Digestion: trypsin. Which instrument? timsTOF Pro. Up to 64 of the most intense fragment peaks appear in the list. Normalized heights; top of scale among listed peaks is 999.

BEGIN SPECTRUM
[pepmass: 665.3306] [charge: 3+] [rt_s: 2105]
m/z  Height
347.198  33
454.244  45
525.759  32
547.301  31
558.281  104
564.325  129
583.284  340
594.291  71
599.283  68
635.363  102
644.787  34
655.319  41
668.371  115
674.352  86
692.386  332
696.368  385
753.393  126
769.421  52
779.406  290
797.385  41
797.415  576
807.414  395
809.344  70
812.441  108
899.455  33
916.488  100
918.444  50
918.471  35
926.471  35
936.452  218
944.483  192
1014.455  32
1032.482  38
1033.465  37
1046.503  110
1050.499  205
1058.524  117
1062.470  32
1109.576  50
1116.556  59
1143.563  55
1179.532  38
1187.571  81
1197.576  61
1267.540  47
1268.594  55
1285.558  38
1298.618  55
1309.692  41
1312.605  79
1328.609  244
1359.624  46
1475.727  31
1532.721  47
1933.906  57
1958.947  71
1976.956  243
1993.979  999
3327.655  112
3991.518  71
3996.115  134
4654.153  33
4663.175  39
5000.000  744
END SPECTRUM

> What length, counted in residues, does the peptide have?
17 residues in total.

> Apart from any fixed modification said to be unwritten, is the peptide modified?
None to report.

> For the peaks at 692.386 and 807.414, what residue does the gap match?
Subtraction gives 115.028, which matches the residue mass of aspartate (D) (115.027).

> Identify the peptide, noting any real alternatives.
RPAEEITFNEDGANFKR, probability 99%

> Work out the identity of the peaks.
564.325  y(4)
635.363  y(5)
692.386  y(6)
807.414  y(7)
936.452  y(8)
1050.499  y(9)
525.759  y(9)^2
1197.576  y(10)
599.283  y(10)^2
1298.618  y(11)
454.244  b(4)
583.284  b(5)
696.368  b(6)
797.415  b(7)
944.483  b(8)
1058.524  b(9)
1187.571  b(10)
594.291  b(10)^2
1359.624  b(12)
547.301  y(4)-NH3
918.444  y(8)-H2O
1032.482  y(9)-H2O
1033.465  y(9)-NH3
779.406  b(7)-H2O
926.471  b(8)-H2O
1285.558  b(11)-NH3
668.371  a(6)
769.421  a(7)
916.488  a(8)
1993.979  p

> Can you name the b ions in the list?
b4, b5, b6, b7, b8, b9, b10 and b12.

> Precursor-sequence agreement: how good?
The mass error is +2.3 ppm, as the calculated m/z is 665.3291.

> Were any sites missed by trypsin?
Number missed: 1, directly after K16.